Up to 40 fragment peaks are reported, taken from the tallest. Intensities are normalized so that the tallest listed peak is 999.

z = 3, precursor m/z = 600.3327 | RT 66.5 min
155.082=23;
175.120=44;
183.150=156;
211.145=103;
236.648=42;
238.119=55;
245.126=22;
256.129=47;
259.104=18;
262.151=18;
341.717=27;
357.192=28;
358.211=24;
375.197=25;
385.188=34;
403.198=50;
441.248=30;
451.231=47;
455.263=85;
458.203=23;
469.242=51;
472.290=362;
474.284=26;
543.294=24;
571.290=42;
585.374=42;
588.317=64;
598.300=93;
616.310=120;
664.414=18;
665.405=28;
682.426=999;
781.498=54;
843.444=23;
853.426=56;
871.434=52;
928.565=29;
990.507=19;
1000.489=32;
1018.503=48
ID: SGGGPLFPGTFVPLPLSR (almost certain)
Mods: none; Monoisotopic mass: 1797.9778 Da; Precursor mass error: -0.8 ppm; Bonds covered: 10 of 17; From protein: Tim44-like domain-containing protein (FUG_LOCUS251709, A0A2H3H7L6); Protein's organism: Gibberella zeae; Order not shown by the fragments: S1-G4, P5-L6, P8-T10, P15-L16
Peaks accounted for:
- 155.082: internal GP
- 175.120: y1
- 183.150: internal PL-CO
- 211.145: internal PL
- 236.648: y4²⁺
- 238.119: internal PGT-H2O
- 245.126: y2-NH3
- 256.129: internal PGT
- 259.104: b4
- 262.151: y2
- 341.717: y6²⁺
- 358.211: y3-NH3
- 403.198: internal FPGT
- 441.248: a6
- 451.231: b6-H2O
- 455.263: y4-NH3
- 469.242: b6
- 472.290: y4
- 585.374: y5
- 588.317: a7
- 598.300: b7-H2O
- 616.310: b7
- 664.414: y6-H2O
- 665.405: y6-NH3
- 682.426: y6
- 781.498: y7
- 843.444: a10
- 853.426: b10-H2O
- 871.434: b10
- 928.565: y8
- 990.507: a11
- 1000.489: b11-H2O
- 1018.503: b11

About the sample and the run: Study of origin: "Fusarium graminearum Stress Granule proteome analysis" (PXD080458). The sample was obtained from Fusarium graminearum. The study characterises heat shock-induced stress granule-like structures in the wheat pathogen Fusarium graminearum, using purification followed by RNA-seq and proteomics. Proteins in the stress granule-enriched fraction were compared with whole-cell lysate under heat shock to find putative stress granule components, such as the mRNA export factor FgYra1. Sample conditions: extract: stress granule-enriched fraction. The proteins had been digested by trypsin. What were the spectra measured on? Q Exactive.